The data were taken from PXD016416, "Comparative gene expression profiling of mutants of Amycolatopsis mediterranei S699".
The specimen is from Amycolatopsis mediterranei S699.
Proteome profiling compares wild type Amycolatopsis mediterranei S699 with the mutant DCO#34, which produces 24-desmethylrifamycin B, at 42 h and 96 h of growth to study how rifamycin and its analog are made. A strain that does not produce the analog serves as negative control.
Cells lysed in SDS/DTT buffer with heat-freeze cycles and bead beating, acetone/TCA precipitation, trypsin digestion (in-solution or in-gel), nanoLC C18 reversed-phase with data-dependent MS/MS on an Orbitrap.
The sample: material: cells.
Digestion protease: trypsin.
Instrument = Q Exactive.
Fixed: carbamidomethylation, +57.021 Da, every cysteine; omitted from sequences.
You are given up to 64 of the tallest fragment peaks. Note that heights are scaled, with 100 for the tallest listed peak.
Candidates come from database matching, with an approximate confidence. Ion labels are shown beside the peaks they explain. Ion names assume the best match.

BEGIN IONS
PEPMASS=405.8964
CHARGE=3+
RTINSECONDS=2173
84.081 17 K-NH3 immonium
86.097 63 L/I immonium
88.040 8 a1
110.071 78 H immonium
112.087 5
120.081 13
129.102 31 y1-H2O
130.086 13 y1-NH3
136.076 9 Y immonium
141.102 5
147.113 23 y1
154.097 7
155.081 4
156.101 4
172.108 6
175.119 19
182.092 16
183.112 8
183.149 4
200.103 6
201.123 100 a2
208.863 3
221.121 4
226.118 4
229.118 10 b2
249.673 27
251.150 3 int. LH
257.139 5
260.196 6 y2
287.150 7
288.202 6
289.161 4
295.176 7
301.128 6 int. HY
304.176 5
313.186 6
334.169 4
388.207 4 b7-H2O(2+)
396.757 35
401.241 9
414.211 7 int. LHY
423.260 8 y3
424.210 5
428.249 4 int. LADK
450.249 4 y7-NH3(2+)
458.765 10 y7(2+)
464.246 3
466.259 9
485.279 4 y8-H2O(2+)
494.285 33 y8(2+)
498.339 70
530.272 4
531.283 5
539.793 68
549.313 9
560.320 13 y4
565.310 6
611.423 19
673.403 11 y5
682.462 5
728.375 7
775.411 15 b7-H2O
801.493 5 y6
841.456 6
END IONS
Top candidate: DLADKLHYIK - 99%
Modifications: none
Theoretical neutral mass: 1214.6659 Da
Precursor mass error: +1.2 ppm
Protein: Glycosyl transferase (RAM_01175, A0A9R0U5N7)
Protein positions: 235-244
Precursor neutral mass: 1214.667 Da